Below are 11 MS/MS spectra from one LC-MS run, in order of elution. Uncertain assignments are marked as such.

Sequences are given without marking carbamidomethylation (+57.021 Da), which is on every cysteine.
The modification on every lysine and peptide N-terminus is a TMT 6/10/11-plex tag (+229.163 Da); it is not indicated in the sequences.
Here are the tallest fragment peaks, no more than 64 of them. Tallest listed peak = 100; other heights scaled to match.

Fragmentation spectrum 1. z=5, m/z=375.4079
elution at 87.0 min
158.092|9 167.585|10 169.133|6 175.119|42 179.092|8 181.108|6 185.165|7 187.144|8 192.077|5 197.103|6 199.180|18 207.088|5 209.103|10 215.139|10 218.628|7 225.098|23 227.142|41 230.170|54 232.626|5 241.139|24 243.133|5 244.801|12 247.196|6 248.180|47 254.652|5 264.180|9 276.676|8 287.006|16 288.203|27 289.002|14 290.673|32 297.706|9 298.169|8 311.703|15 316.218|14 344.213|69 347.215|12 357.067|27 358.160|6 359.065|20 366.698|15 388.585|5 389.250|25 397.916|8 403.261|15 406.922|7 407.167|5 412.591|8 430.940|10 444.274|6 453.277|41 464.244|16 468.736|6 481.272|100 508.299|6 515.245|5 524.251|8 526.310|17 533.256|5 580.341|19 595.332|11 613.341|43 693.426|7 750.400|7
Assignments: 158.092 (y(1)-NH3) | 175.119 (y(1)) | 181.108 (internal-AH-CO) | 187.144 (internal-TL-CO) | 197.103 (internal-HS-CO) | 207.088 (internal-HS-H2O) | 209.103 (internal-AH) | 215.139 (internal-TL) | 225.098 (internal-HS) | 230.170 (whole tag) | 232.626 (b(2)-NH3^2+) | 241.139 (b(2)^2+) | 243.133 (internal-LE) | 254.652 (y(4)-H2O^2+) | 288.203 (y(2)) | 290.673 (b(3)^2+) | 298.169 (y(5)-H2O^2+) | 316.218 (a(1)) | 344.213 (b(1)) | 347.215 (b(4)^2+) | 358.160 (internal-LED) | 366.698 (y(6)-H2O^2+) | 389.250 (y(3)) | 453.277 (a(2)) | 468.736 (y(8)^2+) | 481.272 (b(2)) | 508.299 (y(4)-H2O) | 524.251 (y(9)-H2O^2+) | 526.310 (y(4)) | 533.256 (y(9)^2+) | 580.341 (b(3)) | 595.332 (y(5)-H2O) | 613.341 (y(5)) | 693.426 (b(4)) | 750.400 (y(6))
Proposed peptides:
* NHVLLEDAHSHTLR at M+2, 0.99
Calculated monoisotopic mass: 1870.0012 Da | Matched intensity: 65% | Backbone bonds with an ion: 12 of 13 | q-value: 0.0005 | Observed mass: 1872.003 Da (M+2 peak)

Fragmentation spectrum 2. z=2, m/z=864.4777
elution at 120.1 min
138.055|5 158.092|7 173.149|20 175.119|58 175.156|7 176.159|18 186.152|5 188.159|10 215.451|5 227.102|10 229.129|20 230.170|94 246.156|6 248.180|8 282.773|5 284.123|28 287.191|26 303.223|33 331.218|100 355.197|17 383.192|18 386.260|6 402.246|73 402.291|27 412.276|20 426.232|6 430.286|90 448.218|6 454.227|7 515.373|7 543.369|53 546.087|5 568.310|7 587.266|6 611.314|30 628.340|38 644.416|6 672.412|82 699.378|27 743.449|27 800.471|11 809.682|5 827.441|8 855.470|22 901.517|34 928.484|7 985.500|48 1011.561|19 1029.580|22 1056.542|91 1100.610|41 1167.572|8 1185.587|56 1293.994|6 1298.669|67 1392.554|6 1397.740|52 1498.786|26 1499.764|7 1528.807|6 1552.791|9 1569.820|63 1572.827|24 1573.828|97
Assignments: 158.092 (y(1)-NH3) | 175.119 (y(1)) | 227.102 (internal-PE) | 229.129 (y(2)-NH3) | 230.170 (whole tag) | 246.156 (y(2)) | 284.123 (internal-PEG) | 303.223 (a(1)) | 331.218 (b(1)) | 383.192 (internal-PEGV) | 402.246 (y(4)) | 402.291 (a(2)) | 412.276 (b(2)-H2O) | 430.286 (b(2)) | 454.227 (internal-PEGVA) | 515.373 (a(3)) | 543.369 (b(3)) | 611.314 (y(6)-NH3) | 628.340 (y(6)) | 644.416 (a(4)) | 672.412 (b(4)) | 699.378 (y(7)) | 743.449 (b(5)) | 800.471 (b(6)) | 827.441 (y(8)) | 855.470 (p-H2O^2+) | 901.517 (b(7)) | 928.484 (y(9)) | 985.500 (y(10)) | 1011.561 (b(8)-H2O) | 1029.580 (b(8)) | 1056.542 (y(11)) | 1100.610 (b(9)) | 1167.572 (y(12)-H2O) | 1185.587 (y(12)) | 1298.669 (y(13)) | 1397.740 (y(14))
Proposed peptides:
* TVLEAGTQAPEGVAR, 0.99
Calculated monoisotopic mass: 1726.9417 Da | Precursor error: -0.5 ppm | Matched intensity: 77% | Backbone bonds with an ion: 12 of 14 | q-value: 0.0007 | Observed mass: 1726.941 Da

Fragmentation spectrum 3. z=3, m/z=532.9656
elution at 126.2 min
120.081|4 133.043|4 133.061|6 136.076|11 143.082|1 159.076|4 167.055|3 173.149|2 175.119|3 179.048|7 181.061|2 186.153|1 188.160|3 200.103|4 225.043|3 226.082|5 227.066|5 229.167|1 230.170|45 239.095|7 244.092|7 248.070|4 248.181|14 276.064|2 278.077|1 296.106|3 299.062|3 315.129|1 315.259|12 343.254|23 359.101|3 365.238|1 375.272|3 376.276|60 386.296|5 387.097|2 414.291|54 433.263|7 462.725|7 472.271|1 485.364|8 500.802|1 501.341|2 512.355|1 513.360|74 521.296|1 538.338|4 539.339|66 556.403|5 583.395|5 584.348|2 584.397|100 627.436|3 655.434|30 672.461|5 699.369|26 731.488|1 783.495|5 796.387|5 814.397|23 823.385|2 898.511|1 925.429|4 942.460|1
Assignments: 133.043 (Imm-C(cam)) | 136.076 (Imm-Y) | 143.082 (internal-AA) | 200.103 (internal-AQ) | 230.170 (whole tag) | 244.092 (internal-QN(deam)) | 248.070 (internal-N(deam)C-CO) | 276.064 (internal-N(deam)C) | 315.129 (internal-AQN(deam)) | 315.259 (a(1)) | 343.254 (b(1)) | 376.276 (y(1)) | 386.296 (a(2)) | 414.291 (b(2)) | 485.364 (a(3)) | 513.360 (b(3)) | 539.339 (y(2)) | 556.403 (a(4)) | 584.397 (b(4)) | 627.436 (a(5)) | 655.434 (b(5)) | 699.369 (y(3)) | 783.495 (b(6)) | 796.387 (y(4)-H2O) | 814.397 (y(4)) | 898.511 (b(7)) | 925.429 (y(5)-NH3) | 942.460 (y(5))
Proposed peptides:
* IAVAAQN(deam)CYK, 0.99
Calculated monoisotopic mass: 1595.8747 Da | Precursor error: +0.2 ppm | Matched intensity: 82% | Backbone bonds with an ion: 9 of 9 | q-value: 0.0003 | Observed mass: 1595.875 Da

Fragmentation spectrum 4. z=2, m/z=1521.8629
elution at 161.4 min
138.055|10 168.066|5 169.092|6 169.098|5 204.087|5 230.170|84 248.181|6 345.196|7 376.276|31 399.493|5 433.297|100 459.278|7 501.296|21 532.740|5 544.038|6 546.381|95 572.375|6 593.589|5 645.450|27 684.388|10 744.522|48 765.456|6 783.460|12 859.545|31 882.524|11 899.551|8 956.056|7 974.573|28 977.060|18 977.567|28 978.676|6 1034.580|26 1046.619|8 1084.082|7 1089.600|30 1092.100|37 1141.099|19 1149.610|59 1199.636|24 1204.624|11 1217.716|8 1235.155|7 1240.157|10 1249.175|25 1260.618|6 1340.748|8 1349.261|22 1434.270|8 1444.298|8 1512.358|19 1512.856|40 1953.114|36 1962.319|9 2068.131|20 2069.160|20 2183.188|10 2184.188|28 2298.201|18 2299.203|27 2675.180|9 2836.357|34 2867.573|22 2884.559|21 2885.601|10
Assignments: 230.170 (whole tag) | 345.196 (b(1)) | 376.276 (y(1)) | 433.297 (y(2)) | 501.296 (b(2)) | 546.381 (y(3)) | 572.375 (a(3)) | 645.450 (y(4)) | 684.388 (b(4)-NH3) | 744.522 (y(5)) | 783.460 (b(5)-NH3) | 859.545 (y(6)) | 882.524 (b(6)-NH3) | 899.551 (b(6)) | 974.573 (y(7)) | 977.060 (b(13)^2+) | 977.567 (b(13)^2+ iso1) | 1034.580 (b(14)^2+) | 1046.619 (b(7)) | 1089.600 (y(8)) | 1092.100 (b(15)^2+) | 1141.099 (b(16)-NH3^2+) | 1149.610 (b(16)^2+) | 1204.624 (y(9)) | 1240.157 (b(18)-NH3^2+) | 1340.748 (y(20)-NH3^2+) | 1349.261 (y(20)^2+) | 1512.358 (p-H2O^2+) | 1512.856 (p-NH3^2+) | 1953.114 (b(13)) | 2068.131 (b(14)) | 2183.188 (b(15)) | 2184.188 (b(15) iso1) | 2298.201 (b(16)) | 2299.203 (b(16) iso1)
Proposed peptides:
* DRVTVVFSTVFKDDDDVVIGK at M+1, 0.99
Calculated monoisotopic mass: 3040.7053 Da | Matched intensity: 76% | Backbone bonds with an ion: 13 of 20 | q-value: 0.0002 | Observed mass: 3041.711 Da (M+1 peak)

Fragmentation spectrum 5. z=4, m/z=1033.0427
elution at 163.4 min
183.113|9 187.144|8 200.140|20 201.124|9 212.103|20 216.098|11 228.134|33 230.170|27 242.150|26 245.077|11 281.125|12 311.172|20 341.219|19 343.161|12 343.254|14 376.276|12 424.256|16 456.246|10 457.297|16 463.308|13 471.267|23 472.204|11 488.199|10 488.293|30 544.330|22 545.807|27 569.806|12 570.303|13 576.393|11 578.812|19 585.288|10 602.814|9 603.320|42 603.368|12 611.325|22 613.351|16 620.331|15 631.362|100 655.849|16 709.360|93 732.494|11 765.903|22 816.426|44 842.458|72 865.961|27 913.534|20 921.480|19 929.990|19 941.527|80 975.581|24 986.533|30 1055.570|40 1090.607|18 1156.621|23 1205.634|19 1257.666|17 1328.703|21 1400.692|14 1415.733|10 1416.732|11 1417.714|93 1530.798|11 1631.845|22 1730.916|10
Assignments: 183.113 (internal-VT-H2O) | 200.140 (internal-LN-CO) | 201.124 (internal-VT) | 212.103 (internal-PN) | 216.098 (internal-NT) | 228.134 (internal-LN) | 230.170 (whole tag) | 242.150 (internal-IQ) | 245.077 (internal-ED) | 311.172 (internal-PNV) | 341.219 (internal-LNI) | 343.161 (internal-DLN) | 343.254 (b(1)) | 376.276 (y(1)) | 456.246 (internal-DLNI) | 457.297 (b(2)) | 463.308 (y(2)) | 472.204 (internal-EDLN) | 488.293 (y(6)^2+) | 544.330 (b(3)) | 545.807 (y(7)^2+) | 576.393 (y(3)) | 603.320 (y(8)^2+) | 603.368 (a(4)) | 613.351 (b(4)-H2O) | 620.331 (y(14)^3+) | 631.362 (b(4)) | 709.360 (y(10)^2+) | 732.494 (y(4)) | 765.903 (y(11)^2+) | 816.426 (y(12)^2+) | 842.458 (b(6)) | 865.961 (y(13)^2+) | 913.534 (a(7)) | 921.480 (y(14)-NH3^2+) | 929.990 (y(14)^2+) | 941.527 (b(7)) | 975.581 (y(6)) | 986.533 (y(15)^2+) | 1055.570 (b(8)) | 1090.607 (y(7)) | 1156.621 (b(9)) | 1205.634 (y(8)) | 1257.666 (b(10)) | 1328.703 (b(11)) | 1400.692 (y(10)-NH3) | 1415.733 (b(12)) | 1416.732 (b(12) iso1) | 1417.714 (y(10)) | 1530.798 (y(11)) | 1631.845 (y(12)) | 1730.916 (y(13))
Proposed peptides:
* INSSPNVNTTASGVEDLNIIQVTIPDDDNERLSK at M+2, 0.90
* INSSPNVNTTASGVEDLN(deam)IIQVTIPDDDNERLSK at M+1, 0.10
Calculated monoisotopic mass: 4126.1436 Da | Matched intensity: 89% | Backbone bonds with an ion: 24 of 33 | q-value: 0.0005 | Observed mass: 4128.142 Da (M+2 peak)

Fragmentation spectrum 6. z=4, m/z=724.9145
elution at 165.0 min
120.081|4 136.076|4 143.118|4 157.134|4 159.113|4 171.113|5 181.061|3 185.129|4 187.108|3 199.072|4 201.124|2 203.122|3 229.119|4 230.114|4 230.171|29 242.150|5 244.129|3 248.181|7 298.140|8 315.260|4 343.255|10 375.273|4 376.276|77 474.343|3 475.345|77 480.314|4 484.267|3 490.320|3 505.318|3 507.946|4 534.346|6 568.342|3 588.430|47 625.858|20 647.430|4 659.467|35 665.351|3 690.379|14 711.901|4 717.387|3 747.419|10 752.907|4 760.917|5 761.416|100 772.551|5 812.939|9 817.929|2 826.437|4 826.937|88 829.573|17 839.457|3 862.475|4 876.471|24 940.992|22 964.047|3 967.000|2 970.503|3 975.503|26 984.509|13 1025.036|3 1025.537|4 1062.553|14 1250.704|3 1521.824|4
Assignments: 143.118 (internal-GL-CO) | 157.134 (internal-LA-CO) | 159.113 (internal-SV-CO) | 171.113 (internal-GL) | 185.129 (internal-LA) | 187.108 (internal-SV) | 201.124 (internal-VE-CO) | 229.119 (internal-VE) | 230.171 (whole tag) | 242.150 (internal-GLA) | 244.129 (internal-SVG) | 315.260 (a(1)) | 343.255 (b(1)) | 376.276 (y(1)) | 475.345 (y(2)) | 480.314 (b(2)) | 484.267 (b(11)^3+) | 507.946 (b(12)^3+) | 568.342 (b(8)^2+) | 588.430 (y(3)) | 625.858 (b(9)^2+) | 659.467 (y(4)) | 690.379 (b(10)^2+) | 717.387 (b(11)-NH3^2+) | 752.907 (b(12)-NH3^2+) | 761.416 (b(12)^2+) | 772.551 (y(5)) | 817.929 (b(13)-H2O^2+) | 826.937 (b(13)^2+) | 829.573 (y(6)) | 876.471 (b(14)^2+) | 940.992 (b(15)^2+) | 975.503 (b(16)-H2O^2+) | 984.509 (b(16)^2+) | 1025.036 (b(17)-H2O^2+) | 1025.537 (b(17)-NH3^2+) | 1062.553 (b(18)^2+) | 1250.704 (b(9)) | 1521.824 (b(12))
Proposed peptides:
* LHTIVRGEDEAAMVESVGLALVK at M+1, 0.99
Calculated monoisotopic mass: 2894.6305 Da | Matched intensity: 86% | Backbone bonds with an ion: 17 of 22 | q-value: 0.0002 | Observed mass: 2895.629 Da (M+1 peak)

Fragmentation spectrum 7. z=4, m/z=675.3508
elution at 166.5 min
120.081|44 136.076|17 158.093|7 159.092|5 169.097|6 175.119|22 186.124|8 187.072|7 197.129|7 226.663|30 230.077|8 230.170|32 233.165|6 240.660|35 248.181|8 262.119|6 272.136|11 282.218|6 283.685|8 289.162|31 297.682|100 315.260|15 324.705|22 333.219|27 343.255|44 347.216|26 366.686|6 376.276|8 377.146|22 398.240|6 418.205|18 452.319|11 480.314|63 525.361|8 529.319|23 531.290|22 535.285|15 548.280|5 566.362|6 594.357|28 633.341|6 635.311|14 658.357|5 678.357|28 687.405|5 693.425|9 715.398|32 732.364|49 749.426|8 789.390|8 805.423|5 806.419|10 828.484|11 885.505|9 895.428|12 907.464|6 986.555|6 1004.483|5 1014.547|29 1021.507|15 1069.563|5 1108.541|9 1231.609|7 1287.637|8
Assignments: 120.081 (Imm-F) | 158.093 (y(1)-NH3) | 175.119 (y(1)) | 230.077 (internal-ND) | 230.170 (whole tag) | 240.660 (b(2)^2+) | 262.119 (internal-FN) | 272.136 (y(2)-NH3) | 289.162 (y(2)) | 297.682 (b(3)^2+) | 315.260 (a(1)) | 343.255 (b(1)) | 347.216 (b(4)^2+) | 377.146 (internal-FND) | 418.205 (y(3)) | 452.319 (a(2)) | 480.314 (b(2)) | 531.290 (y(4)) | 535.285 (b(7)^2+) | 566.362 (a(3)) | 594.357 (b(3)) | 678.357 (y(5)) | 693.425 (b(4)) | 732.364 (y(12)-H2O^2+) | 789.390 (y(6)-NH3) | 806.419 (y(6)) | 907.464 (y(7)) | 1004.483 (y(8)-NH3) | 1021.507 (y(8)) | 1069.563 (b(7)) | 1108.541 (y(9))
Proposed peptides:
* LHNVFNDFLM(ox)LSNTQFIENR at M+1, 0.99
Calculated monoisotopic mass: 2696.3584 Da | Matched intensity: 66% | Backbone bonds with an ion: 14 of 19 | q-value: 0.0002 | Observed mass: 2697.374 Da (M+1 peak)

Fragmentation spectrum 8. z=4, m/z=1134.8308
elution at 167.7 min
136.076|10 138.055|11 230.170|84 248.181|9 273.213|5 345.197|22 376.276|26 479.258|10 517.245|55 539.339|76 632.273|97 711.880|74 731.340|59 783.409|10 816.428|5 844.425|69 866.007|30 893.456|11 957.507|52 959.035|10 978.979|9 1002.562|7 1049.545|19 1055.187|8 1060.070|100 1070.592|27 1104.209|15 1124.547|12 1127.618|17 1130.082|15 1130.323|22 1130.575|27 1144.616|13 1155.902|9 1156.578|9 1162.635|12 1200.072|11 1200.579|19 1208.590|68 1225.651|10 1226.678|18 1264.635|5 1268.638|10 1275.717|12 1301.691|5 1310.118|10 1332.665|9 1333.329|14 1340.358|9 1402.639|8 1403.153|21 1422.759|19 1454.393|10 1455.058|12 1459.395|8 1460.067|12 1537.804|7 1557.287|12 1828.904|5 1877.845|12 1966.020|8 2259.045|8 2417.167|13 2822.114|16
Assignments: 136.076 (Imm-Y) | 230.170 (whole tag) | 345.197 (b(1)) | 376.276 (y(1)) | 517.245 (b(3)) | 539.339 (y(2)) | 632.273 (b(4)) | 711.880 (y(10)^2+) | 731.340 (b(5)) | 783.409 (y(4)) | 816.428 (a(6)) | 844.425 (b(6)) | 866.007 (b(12)^2+) | 957.507 (b(7)) | 959.035 (b(14)^2+) | 978.979 (y(14)^2+) | 1002.562 (b(15)^2+) | 1060.070 (b(16)^2+) | 1070.592 (b(8)) | 1124.547 (y(16)^2+) | 1127.618 (b(9)) | 1130.082 (p-NH3^4+) | 1130.323 (p-NH3^4+ iso1) | 1130.575 (p-NH3^4+ iso2) | 1200.072 (y(18)-NH3^2+) | 1200.579 (y(18)-NH3^2+ iso1) | 1208.590 (y(18)^2+) | 1225.651 (b(19)^2+) | 1226.678 (b(10)) | 1301.691 (y(30)^3+) | 1332.665 (b(32)^3+) | 1422.759 (y(10)) | 1828.904 (y(13))
Proposed peptides:
* DGDDVIIIGVFKGESDPAYQQYQDAANNLREDYK at M+2, 0.98
Calculated monoisotopic mass: 4533.2908 Da | Matched intensity: 76% | Backbone bonds with an ion: 21 of 33 | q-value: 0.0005 | Observed mass: 4535.294 Da (M+2 peak)

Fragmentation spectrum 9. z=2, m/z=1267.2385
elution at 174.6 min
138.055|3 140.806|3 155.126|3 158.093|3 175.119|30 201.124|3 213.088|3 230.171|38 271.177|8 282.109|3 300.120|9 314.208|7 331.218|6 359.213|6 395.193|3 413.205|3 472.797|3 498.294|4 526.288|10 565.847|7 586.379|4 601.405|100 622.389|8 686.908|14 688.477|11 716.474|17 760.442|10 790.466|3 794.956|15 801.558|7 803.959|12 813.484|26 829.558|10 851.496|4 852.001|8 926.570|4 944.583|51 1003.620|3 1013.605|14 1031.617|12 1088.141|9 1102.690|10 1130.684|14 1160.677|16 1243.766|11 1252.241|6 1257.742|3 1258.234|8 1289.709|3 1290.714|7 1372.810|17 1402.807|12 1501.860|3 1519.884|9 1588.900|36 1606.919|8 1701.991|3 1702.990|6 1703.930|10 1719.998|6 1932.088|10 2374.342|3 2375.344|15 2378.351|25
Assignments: 158.093 (y(1)-NH3) | 175.119 (y(1)) | 201.124 (internal-SI) | 213.088 (internal-PD) | 230.171 (whole tag) | 271.177 (y(2)-NH3) | 282.109 (internal-PDS-H2O) | 300.120 (internal-PDS) | 314.208 (internal-SLL) | 331.218 (a(1)) | 359.213 (b(1)) | 413.205 (internal-SIPD) | 498.294 (y(9)-H2O^2+) | 526.288 (internal-PDSLL) | 586.379 (internal-KLD) | 601.405 (y(5)) | 688.477 (a(2)) | 716.474 (b(2)) | 760.442 (b(9)^2+) | 794.956 (y(14)^2+) | 801.558 (a(3)) | 803.959 (b(10)^2+) | 813.484 (y(7)) | 829.558 (b(3)) | 851.496 (b(11)-H2O^2+) | 852.001 (b(11)-NH3^2+) | 926.570 (y(8)) | 944.583 (b(4)) | 1003.620 (a(5)) | 1013.605 (y(9)) | 1031.617 (b(5)) | 1102.690 (a(6)) | 1130.684 (b(6)) | 1160.677 (y(10)) | 1243.766 (b(7)) | 1257.742 (p-H2O^2+) | 1258.234 (p-NH3^2+) | 1289.709 (y(11)) | 1290.714 (y(11) iso1) | 1372.810 (b(8)) | 1402.807 (y(12)) | 1501.860 (y(13)) | 1519.884 (b(9)) | 1588.900 (y(14)) | 1606.919 (b(10)) | 1701.991 (b(11)-H2O) | 1702.990 (b(11)-NH3) | 1703.930 (y(15)) | 1719.998 (b(11)) | 1932.088 (b(13))
Proposed peptides:
* EKLDSVIEFSIPDSLLIR at M+1, 0.99
Calculated monoisotopic mass: 2531.4616 Da | Matched intensity: 86% | Backbone bonds with an ion: 13 of 17 | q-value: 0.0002 | Observed mass: 2532.462 Da (M+1 peak)

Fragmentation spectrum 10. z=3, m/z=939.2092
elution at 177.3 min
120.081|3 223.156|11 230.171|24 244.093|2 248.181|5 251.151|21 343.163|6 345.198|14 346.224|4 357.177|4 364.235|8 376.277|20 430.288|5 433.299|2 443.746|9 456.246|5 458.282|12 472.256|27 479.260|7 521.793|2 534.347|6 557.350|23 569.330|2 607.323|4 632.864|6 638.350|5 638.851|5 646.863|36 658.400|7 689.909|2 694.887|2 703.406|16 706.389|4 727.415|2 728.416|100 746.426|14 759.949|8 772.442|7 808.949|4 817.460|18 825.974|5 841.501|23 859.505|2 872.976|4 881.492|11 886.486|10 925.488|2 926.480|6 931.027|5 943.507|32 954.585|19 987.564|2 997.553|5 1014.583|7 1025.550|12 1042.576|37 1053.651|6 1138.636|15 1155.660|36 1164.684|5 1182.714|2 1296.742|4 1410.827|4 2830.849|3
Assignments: no assignments
Proposed peptides: none found
Observed mass: 2814.606 Da

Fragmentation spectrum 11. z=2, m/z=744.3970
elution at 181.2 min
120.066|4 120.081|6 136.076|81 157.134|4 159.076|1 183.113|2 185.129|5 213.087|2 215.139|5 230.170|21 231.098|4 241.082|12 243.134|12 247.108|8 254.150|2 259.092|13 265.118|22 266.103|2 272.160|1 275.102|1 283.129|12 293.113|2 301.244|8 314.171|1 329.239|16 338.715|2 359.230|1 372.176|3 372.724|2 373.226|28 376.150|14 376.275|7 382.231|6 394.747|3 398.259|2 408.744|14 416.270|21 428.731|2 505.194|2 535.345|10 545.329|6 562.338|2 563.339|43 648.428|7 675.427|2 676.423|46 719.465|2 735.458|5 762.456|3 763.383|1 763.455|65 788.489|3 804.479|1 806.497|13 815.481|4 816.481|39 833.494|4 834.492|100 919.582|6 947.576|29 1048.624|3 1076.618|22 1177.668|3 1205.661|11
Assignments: 120.066 (y(1)) | 120.081 (Imm-F) | 136.076 (Imm-Y) | 157.134 (internal-AL-CO) | 159.076 (internal-SA) | 185.129 (internal-AL) | 215.139 (internal-LE-CO) | 230.170 (whole tag) | 231.098 (internal-EE-CO) | 241.082 (internal-EE-H2O) | 243.134 (internal-LE) | 254.150 (internal-LSA-H2O) | 259.092 (internal-EE) | 265.118 (y(2)-H2O) | 272.160 (internal-LSA) | 275.102 (internal-EY-H2O) | 283.129 (y(2)) | 293.113 (internal-EY) | 301.244 (a(1)) | 314.171 (internal-ALE) | 329.239 (b(1)) | 372.176 (internal-LEE) | 398.259 (b(2)-H2O) | 416.270 (b(2)) | 535.345 (a(3)) | 545.329 (b(3)-H2O) | 563.339 (b(3)) | 648.428 (a(4)) | 676.423 (b(4)) | 735.458 (a(5)) | 763.455 (b(5)) | 806.497 (a(6)) | 816.481 (b(6)-H2O) | 834.492 (b(6)) | 919.582 (a(7)) | 947.576 (b(7)) | 1048.624 (a(8)) | 1076.618 (b(8)) | 1177.668 (a(9)) | 1205.661 (b(9))
Proposed peptides:
* VSFLSALEEYT, 0.99
Calculated monoisotopic mass: 1486.7758 Da | Precursor error: +2.4 ppm | Matched intensity: 85% | Backbone bonds with an ion: 10 of 10 | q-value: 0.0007 | Observed mass: 1486.779 Da

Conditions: Organism of origin: Homo sapiens. Sample conditions: material: lung tissue; clinical group: never-smoker lung adenocarcinoma without EGFR or ALK alteration; extract: tryptic peptides, high-pH reversed-phase fraction, global proteome; fraction: 7. The peptides result from digestion with trypsin. The mass spectrometer used was Q Exactive, with HCD as the fragmentation method.